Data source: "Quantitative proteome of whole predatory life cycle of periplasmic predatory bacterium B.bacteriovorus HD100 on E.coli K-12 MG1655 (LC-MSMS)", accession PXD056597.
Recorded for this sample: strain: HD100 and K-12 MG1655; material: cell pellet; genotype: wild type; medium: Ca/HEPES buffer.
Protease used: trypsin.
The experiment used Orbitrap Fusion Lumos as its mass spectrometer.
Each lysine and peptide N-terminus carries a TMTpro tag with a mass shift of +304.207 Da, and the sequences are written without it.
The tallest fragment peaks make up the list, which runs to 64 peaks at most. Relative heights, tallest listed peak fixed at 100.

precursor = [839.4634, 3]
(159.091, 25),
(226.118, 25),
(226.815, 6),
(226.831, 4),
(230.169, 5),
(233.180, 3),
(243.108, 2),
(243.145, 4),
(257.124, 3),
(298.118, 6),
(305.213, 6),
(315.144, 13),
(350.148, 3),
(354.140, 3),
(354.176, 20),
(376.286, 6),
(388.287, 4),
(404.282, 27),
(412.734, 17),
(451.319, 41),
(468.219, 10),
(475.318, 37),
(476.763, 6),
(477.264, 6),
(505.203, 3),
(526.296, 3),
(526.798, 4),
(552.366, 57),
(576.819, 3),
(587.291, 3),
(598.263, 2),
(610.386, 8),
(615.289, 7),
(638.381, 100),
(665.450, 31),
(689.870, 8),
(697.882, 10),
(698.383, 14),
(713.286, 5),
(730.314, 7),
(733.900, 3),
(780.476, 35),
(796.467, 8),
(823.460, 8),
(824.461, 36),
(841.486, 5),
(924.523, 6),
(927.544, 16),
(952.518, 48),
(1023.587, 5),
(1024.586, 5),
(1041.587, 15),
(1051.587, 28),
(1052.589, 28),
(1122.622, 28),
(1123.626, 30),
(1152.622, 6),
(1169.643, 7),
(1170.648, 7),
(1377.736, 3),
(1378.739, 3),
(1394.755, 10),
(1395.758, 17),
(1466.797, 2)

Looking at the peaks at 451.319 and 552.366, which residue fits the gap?
A difference of 101.047 is observed; it matches threonine (T), residue mass 101.048.

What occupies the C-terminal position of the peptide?
Residue: lysine (K).

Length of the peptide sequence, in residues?
16 residues in total.

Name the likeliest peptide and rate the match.
1. VAYWQVAPQQNFDLTK - firm, 99%

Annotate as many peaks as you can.
159.09 -> imm W; 226.12 -> internal PQ; 243.11 -> internal QN; 257.12 -> internal QQ; 305.21 -> whole tag; 315.14 -> internal WQ; 350.15 -> internal YW; 354.18 -> internal PQQ; 376.29 -> a1; 404.28 -> b1; 451.32 -> y1; 468.22 -> internal PQQN; 475.32 -> b2; 505.20 -> internal QNFD; 552.37 -> y2; 610.39 -> a3; 615.29 -> internal PQQNF; 638.38 -> b3; 665.45 -> y3; 697.88 -> y9 2+; 698.38 -> y9 2+ isotope; 730.31 -> internal PQQNFD; 780.48 -> y4; 796.47 -> a4; 824.46 -> b4; 924.52 -> a5; 927.54 -> y5; 952.52 -> b5; 1023.59 -> a6; 1024.59 -> a6 isotope; 1041.59 -> y6; 1051.59 -> b6; 1052.59 -> b6 isotope; 1122.62 -> b7; 1123.63 -> b7 isotope; 1152.62 -> y7-NH3; 1169.64 -> y7; 1170.65 -> y7 isotope; 1377.74 -> y9-NH3; 1378.74 -> y9-NH3 isotope; 1394.76 -> y9; 1395.76 -> y9 isotope